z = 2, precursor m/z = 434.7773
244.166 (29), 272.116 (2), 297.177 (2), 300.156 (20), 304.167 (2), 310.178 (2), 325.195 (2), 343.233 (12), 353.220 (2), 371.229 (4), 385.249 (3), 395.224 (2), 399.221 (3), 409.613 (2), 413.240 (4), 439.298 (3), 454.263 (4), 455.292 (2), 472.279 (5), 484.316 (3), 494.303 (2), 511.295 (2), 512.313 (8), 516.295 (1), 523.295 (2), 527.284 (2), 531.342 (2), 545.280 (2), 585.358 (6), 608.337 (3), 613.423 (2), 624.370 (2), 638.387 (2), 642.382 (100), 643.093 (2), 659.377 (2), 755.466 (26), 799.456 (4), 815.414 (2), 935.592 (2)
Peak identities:
  244.166 y2 +PK
  343.233 y3 +V
  472.279 y4 +E
  585.358 y5 +I
  642.382 y6 +G
  755.466 y7 +L
  454.263 y4-H2O
  624.370 y6-H2O
  300.156 GIE internal
  399.221 GIEV internal
  413.240 LGIE internal
Matches:
* LLGIEVPK, probability 99%
Formula: C41H73N9O11
Calculated monoisotopic mass: 867.5430 Da
Precursor error: -3.3 ppm
Share of listed intensity explained: 75%
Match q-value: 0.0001
Source protein: NADH-quinone oxidoreductase subunit D (nuoD, A5FKI7)
Residues: 106-113
Measured neutral mass: 867.540 Da
Residues the ladder does not order: P7-K8

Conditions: The sample was taken from Flavobacterium johnsoniae. The digestion used trypsin. Run on timsTOF Pro.